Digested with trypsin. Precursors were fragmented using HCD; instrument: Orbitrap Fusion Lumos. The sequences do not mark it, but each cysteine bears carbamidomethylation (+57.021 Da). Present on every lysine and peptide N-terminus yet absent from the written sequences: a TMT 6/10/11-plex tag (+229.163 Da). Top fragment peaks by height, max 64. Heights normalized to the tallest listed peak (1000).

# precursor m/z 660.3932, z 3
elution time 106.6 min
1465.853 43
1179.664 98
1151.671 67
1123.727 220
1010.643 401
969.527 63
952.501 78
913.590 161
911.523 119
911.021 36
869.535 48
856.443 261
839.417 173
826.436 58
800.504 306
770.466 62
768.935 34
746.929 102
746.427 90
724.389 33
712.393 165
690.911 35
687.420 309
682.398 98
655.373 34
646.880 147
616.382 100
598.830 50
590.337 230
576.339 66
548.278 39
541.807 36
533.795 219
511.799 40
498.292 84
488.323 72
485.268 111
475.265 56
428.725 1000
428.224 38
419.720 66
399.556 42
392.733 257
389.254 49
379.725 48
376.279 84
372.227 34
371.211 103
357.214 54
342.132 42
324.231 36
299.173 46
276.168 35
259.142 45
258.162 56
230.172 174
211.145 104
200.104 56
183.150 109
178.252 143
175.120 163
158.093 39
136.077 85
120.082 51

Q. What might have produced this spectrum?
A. ERPEDIPLIAQVLTR 98%

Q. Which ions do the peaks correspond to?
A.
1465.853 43 n/a
1179.664 98 b8
1151.671 67 a8
1123.727 220 y10
1010.643 401 y9
969.527 63 b6
952.501 78 b6-17
913.590 161 y8
911.523 119 n/a
911.021 36 n/a
869.535 48 n/a
856.443 261 b5
839.417 173 b5-17
826.436 58 n/a
800.504 306 y7
770.466 62 n/a
768.935 34 n/a
746.929 102 b11^2+i
746.427 90 b11^2
724.389 33 b4-17
712.393 165 n/a
690.911 35 n/a
687.420 309 y6
682.398 98 b10^2
655.373 34 n/a
646.880 147 b9^2
616.382 100 y5
598.830 50 n/a
590.337 230 b8^2
576.339 66 n/a
548.278 39 n/a
541.807 36 n/a
533.795 219 b7^2
511.799 40 n/a
498.292 84 b2-17
488.323 72 y4
485.268 111 b6^2
475.265 56 n/a
428.725 1000 b5^2
428.224 38 n/a
419.720 66 b5-18^2
399.556 42 n/a
392.733 257 n/a
389.254 49 y3
379.725 48 n/a
376.279 84 n/a
372.227 34 y3-17
371.211 103 b4^2
357.214 54 n/a
342.132 42 int PED
324.231 36 int IPL
299.173 46 int AQV
276.168 35 y2
259.142 45 y2-17
258.162 56 b2^2
230.172 174 tag ion
211.145 104 int IP
200.104 56 int AQ
183.150 109 int IP-28
178.252 143 n/a
175.120 163 y1
158.093 39 y1-17
136.077 85 n/a
120.082 51 n/a

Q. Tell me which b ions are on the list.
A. b2, b4, b5, b6, b7, b8, b9, b10 and b11.

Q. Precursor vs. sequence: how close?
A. Taking 660.3877 as the calculated m/z, the error equals +8.3 ppm.